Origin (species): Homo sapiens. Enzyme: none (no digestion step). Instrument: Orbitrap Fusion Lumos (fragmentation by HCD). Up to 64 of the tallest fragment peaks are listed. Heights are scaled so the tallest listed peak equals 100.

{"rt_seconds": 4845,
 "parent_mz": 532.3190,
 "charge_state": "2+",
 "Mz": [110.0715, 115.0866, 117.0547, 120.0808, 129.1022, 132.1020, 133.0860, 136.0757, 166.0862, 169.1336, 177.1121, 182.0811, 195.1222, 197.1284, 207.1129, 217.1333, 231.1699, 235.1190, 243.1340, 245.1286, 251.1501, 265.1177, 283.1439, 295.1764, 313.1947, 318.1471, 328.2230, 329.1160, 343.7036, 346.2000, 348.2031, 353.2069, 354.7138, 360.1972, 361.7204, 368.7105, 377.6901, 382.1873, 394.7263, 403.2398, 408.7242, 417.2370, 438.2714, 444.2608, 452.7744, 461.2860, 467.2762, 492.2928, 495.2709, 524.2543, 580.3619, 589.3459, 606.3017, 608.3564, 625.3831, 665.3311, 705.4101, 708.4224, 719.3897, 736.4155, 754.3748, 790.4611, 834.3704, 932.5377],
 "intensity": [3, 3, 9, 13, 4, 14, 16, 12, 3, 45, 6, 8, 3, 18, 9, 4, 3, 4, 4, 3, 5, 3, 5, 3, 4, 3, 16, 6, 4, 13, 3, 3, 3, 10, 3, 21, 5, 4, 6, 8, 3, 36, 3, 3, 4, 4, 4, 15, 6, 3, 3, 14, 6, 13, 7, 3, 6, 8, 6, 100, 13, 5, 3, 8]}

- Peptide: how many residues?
  It contains 9 residues.

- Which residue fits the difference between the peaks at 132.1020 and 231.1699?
  Here the gap is 99.0679, a match for valine (V) with its residue mass of 99.0684.

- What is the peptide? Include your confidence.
  FPHLLQPVL - near certain

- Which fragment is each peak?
  110.0715  imm H
120.0808  imm F
132.1020  y1
169.1336  int(PV-CO)
197.1284  int(PV)
217.1333  a2
231.1699  y2
235.1190  int(PH)
245.1286  b2
251.1501  int(HL)
328.2230  y3
348.2031  int(PHL)
360.1972  b6-NH3 2+
368.7105  b6 2+
382.1873  b3
408.7242  b7-NH3 2+
417.2370  b7 2+
438.2714  y4-H2O
461.2860  int(PHLL)
467.2762  a4
492.2928  int(HLLQ)
495.2709  b4
580.3619  a5
589.3459  int(PHLLQ)
608.3564  b5
708.4224  a6
719.3897  b6-NH3
736.4155  b6
932.5377  b8

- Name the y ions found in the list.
  y1, y2 and y3.

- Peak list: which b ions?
  b2, b3, b4, b5, b6, b7 and b8.